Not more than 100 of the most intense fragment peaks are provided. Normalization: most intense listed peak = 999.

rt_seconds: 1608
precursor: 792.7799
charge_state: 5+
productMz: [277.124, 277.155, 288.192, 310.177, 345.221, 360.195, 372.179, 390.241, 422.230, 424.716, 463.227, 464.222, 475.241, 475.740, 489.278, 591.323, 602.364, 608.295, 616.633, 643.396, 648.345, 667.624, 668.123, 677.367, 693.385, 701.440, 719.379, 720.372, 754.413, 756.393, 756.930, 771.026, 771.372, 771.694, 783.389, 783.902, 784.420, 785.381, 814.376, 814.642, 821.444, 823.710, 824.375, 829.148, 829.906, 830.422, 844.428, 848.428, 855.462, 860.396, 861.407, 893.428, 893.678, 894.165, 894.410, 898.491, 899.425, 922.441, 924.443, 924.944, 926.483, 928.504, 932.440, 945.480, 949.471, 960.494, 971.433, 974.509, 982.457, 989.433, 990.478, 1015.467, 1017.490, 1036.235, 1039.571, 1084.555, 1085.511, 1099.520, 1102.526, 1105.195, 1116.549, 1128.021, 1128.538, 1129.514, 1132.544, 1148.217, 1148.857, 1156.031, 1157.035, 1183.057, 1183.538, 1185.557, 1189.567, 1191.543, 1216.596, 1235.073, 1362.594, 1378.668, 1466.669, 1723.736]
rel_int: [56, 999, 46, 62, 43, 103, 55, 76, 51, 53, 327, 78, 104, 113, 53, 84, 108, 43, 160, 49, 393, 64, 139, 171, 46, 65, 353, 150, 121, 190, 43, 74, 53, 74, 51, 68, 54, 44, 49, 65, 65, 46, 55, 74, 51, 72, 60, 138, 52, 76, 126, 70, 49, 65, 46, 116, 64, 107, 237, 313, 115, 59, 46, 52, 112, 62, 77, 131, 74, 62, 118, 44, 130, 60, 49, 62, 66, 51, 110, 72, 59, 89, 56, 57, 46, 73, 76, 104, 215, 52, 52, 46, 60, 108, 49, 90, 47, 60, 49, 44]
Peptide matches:
  YLIEEGGIDRTMISAGGYADTRPVESNDTEAGKSSNR (fairly confident)
Mods: none; Precursor error: +0.7 ppm; Share of listed intensity explained: 47%; Precursor neutral mass: 3958.863 Da; Order taken from the database: Y1-L2, E4-D9, R10-M12, G16-Y18, A19-D20, T21-D28, S34-R37
Interpreted peaks:
ion	m/z
y4	463.23
y5	591.32
y6	648.35
y7	719.38
y7^2	360.20
y8	848.43
y8^2	424.72
y9	949.47
y9^2	475.24
y17^2	924.44
y17^3	616.63
y19^2	1017.49
y22^2	1156.03
y22^3	771.03
y23^2	1191.54
y24^2	1235.07
y24^3	823.71
y25^3	861.41
b2	277.16
b3	390.24
b9	990.48
b12	1378.67
y8-H2O	830.42
y9-NH3	932.44
internal-IEE	372.18
y9^2 13C	475.74
y17^2 13C	924.94

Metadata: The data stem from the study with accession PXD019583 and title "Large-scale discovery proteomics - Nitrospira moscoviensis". The sample was taken from Nitrospira moscoviensis. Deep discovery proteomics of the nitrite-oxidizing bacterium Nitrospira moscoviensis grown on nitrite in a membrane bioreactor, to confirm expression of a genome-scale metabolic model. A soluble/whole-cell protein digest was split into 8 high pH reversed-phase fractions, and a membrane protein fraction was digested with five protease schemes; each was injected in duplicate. Sample details: strain: M-1; genome: NZ_CP011801.1; material: cells; medium: NOB mineral salts medium with nitrite; setting: membrane bioreactor, steady state; extract: membrane protein fraction (DDM solubilised). Cleaved with trypsin. Acquisition instrument: Q Exactive.